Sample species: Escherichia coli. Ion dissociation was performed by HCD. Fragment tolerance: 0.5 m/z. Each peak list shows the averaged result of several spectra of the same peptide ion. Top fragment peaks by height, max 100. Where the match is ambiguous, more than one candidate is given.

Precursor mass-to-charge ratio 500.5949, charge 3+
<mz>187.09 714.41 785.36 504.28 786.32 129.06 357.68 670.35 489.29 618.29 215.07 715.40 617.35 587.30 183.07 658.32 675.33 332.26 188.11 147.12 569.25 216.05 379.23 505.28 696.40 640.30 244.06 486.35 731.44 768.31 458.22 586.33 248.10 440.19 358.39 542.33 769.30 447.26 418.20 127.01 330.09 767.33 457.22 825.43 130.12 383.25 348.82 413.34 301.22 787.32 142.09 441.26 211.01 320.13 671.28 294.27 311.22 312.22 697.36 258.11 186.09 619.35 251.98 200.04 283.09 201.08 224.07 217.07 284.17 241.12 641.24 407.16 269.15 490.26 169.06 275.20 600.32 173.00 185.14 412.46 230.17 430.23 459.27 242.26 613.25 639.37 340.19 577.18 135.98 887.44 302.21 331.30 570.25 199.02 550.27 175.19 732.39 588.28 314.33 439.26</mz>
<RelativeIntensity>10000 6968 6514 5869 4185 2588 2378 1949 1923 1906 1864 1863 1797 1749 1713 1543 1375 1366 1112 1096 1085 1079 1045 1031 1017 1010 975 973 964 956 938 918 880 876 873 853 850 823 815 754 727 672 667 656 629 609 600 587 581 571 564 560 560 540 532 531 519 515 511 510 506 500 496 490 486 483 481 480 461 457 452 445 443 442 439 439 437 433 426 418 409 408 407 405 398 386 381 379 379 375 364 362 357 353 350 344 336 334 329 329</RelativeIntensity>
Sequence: TN[Deamidated]LQEAQPLGN[Deamidated]GKK (99%)
Mods: deamidation on N2 and deamidation on N11; Chemical formula: C63H106N18O24; Monoisotopic mass: 1498.7627 Da; Intensity explained: 34%; Protein's organism: Escherichia coli
Ion assignments:
y7	714.41
y5	504.28
y1-H2O	129.06
y7 2+	357.68
y7 13C	715.40
y6	617.35
b5	587.30
b6	658.32
y3	332.26
y1	147.12
b5-H2O	569.25
y5 13C	505.28
b6-H2O	640.30
b7-H2O	768.31
b4	458.22
b4-H2O	440.19
y4	447.26
b3	330.09
y9 2+	457.22
b2-NH3	200.04
y2	275.20
b5 13C	588.28